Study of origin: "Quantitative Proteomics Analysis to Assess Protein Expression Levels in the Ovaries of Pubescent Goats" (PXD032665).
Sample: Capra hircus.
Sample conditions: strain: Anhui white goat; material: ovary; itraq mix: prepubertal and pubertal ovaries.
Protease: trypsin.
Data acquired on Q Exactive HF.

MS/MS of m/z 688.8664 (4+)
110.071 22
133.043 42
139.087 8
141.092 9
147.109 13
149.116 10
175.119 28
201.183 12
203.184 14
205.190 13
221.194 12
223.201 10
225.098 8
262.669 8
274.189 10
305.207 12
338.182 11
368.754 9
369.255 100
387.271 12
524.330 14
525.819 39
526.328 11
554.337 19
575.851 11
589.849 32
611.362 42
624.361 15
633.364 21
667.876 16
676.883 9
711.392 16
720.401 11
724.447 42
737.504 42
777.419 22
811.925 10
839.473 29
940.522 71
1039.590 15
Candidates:
#1 [iTRAQ8plex]-K[iTRAQ8plex]PTDGASSSNC[Carbamidomethyl]VTDISHLVR 99%
Modified residues: an iTRAQ 8-plex tag on the N-terminus, an iTRAQ 8-plex tag on K1 and carbamidomethylation on C11
Formula: C101[13C]14H194N34[15N]2O39S
Precursor error: -2.5 ppm
Backbone bonds with an ion: 16 of 19
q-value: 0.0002
Peaks accounted for: 110.071 [immonium H], 133.043 [immonium C(cam)], 175.119 [y1], 225.098 [int(SH)], 262.669 [y4++], 274.189 [y2], 338.182 [int(ISH)], 387.271 [y3], 524.330 [y4], 525.819 [b4++], 554.337 [b5++], 589.849 [b6++], 611.362 [y5], 624.361 [b7-H2O++], 633.364 [b7++], 667.876 [b8-H2O++], 676.883 [b8++], 711.392 [b9-H2O++], 720.401 [b9++], 724.447 [y6], 777.419 [b10++], 839.473 [y7], 940.522 [y8], 1039.590 [y9]